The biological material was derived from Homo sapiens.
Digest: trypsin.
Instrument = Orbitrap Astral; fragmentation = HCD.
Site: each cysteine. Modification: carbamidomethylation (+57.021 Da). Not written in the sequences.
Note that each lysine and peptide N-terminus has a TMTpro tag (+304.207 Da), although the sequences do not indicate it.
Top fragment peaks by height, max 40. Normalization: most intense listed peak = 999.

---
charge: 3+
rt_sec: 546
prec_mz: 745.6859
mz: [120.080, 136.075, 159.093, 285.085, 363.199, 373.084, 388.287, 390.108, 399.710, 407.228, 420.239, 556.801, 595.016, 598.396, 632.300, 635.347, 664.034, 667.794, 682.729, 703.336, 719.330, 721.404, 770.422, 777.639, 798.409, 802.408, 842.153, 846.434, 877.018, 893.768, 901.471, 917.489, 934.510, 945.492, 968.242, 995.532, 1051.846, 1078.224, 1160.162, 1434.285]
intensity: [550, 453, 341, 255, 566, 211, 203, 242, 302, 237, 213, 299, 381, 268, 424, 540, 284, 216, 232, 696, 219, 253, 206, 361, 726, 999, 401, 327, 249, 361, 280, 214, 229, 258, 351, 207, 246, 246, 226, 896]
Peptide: LGCYFCNDVVAPGDSTR
Confidence: 99%
Lower-ranked matches: none
Calculated monoisotopic mass: 2234.0421 Da
Backbone bonds with an ion: 8 of 16
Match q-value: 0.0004
Taxon: Homo sapiens
Neutral mass: 2234.036 Da
Residues whose order the peaks leave open: L1-C3, C6-D8, P12-D14, S15-R17
What each peak is:
- y8, 802.408
- b4, 798.409
- y7, 703.336
- y3, 363.199
- imm F, 120.080
- b3, 635.347
- imm Y, 136.075
- y6, 632.300
- y9, 901.471
- b5, 945.492
- internal CND, 390.108
- y13(2+), 719.330
- a5, 917.489
- a4, 770.422